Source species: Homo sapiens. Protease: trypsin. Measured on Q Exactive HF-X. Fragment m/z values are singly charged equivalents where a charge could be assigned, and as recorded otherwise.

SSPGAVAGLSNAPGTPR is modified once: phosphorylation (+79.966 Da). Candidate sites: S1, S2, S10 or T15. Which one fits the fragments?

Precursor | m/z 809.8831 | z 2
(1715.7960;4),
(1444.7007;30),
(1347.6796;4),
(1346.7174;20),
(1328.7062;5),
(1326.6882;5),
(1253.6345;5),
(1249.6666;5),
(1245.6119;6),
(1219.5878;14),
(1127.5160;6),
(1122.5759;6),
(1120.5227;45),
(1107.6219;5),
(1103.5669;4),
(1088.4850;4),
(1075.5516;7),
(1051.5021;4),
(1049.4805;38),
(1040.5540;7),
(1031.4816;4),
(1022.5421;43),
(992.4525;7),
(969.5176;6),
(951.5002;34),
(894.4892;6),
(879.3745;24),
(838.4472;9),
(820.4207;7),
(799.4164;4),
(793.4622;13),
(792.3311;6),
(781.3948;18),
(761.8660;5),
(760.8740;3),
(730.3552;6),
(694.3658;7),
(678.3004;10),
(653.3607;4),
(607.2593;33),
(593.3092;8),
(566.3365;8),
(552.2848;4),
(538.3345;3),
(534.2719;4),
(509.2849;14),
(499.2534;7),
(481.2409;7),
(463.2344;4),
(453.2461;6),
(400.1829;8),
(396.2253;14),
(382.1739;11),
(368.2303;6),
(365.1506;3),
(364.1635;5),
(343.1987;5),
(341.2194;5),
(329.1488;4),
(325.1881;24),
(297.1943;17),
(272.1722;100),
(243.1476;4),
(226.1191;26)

Fits T15, not S10: y5 at 607.2593 and y6 at 678.3004. Placement on T15 fits y5 at 607.2593, y10 at 1049.4805 and y11 at 1120.5227; placement on S2 does not. The site that agrees with y5 at 607.2593, y10 at 1049.4805 and y11 at 1120.5227 is T15 and not S1. The site is T15, and the peptide is written SSPGAVAGLSNAPGT[+79.9663]PR.

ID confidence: very strong
Peak identities:
| m/z | ion |
|---|---|
| 272.1722 | y2 |
| 1120.5227 | y11 |
| 1022.5421 | y11-H3PO4 |
| 1049.4805 | y10 |
| 951.5002 | y10-H3PO4 |
| 607.2593 | y5 |
| 1444.7007 | y15 |
| 226.1191 | internal-PGA |
| 879.3745 | y8 |
| 325.1881 | internal-PGAV |
| 1346.7174 | y15-H3PO4 |
| 781.3948 | y8-H3PO4 |
| 396.2253 | internal-PGAVA |
| 1219.5878 | y12 |
| 509.2849 | y5-H3PO4 |
| 382.1739 | b5-H2O |
| 678.3004 | y6 |
| 400.1829 | b5 |
| 992.4525 | y9 |
| 481.2409 | b6-H2O |
| 499.2534 | b6 |
| 694.3658 | y7-H3PO4 |
| 894.4892 | y9-H3PO4 |
| 453.2461 | internal-PGAVAG |
| 1249.6666 | y14-H3PO4 |
| 341.2194 | internal-VAGL |
| 1031.4816 | y10-H2O |
| 329.1488 | b4 |
| 552.2848 | b7-H2O |